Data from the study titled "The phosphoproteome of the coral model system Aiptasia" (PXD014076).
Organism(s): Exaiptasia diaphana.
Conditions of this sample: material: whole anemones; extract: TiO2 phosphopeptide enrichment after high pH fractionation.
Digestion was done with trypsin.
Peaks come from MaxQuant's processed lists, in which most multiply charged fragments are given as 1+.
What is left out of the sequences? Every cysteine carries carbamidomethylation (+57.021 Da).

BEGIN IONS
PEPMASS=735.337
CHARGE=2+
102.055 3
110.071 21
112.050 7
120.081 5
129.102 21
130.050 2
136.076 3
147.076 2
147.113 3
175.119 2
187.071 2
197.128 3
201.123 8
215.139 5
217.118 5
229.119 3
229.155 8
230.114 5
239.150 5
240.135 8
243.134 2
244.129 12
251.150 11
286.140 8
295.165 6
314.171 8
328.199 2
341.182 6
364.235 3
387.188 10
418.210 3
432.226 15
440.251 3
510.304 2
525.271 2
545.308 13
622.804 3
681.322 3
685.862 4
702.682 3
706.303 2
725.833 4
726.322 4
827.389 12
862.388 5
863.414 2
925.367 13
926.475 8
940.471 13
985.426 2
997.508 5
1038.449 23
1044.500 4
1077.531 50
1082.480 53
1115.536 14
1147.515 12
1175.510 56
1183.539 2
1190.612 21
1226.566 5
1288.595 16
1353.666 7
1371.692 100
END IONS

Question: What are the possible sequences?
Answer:
1) KQAS(ph)LSDDIHLY	0.95

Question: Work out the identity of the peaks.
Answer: 110.071 imm H, 136.076 imm Y, 201.123 LS internal, 229.119 DI internal, 239.150 b2-18, 240.135 b2-17, 251.150 IH internal, 295.165 y2, 328.199 b3, 364.235 IHL internal, 432.226 y3, 510.304 b5-98, 545.308 y4, 827.389 b8-98, 862.388 y7, 925.367 b8, 940.471 b9-98, 1038.449 b9, 1044.500 y9-98, 1077.531 b10-98, 1115.536 y10-98, 1147.515 a10, 1175.510 b10, 1190.612 b11-98, 1288.595 b11

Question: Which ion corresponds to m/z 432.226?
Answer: The peak at m/z 432.226 is assigned to y3, which represents the last 3 residues (HLY), charge 1+.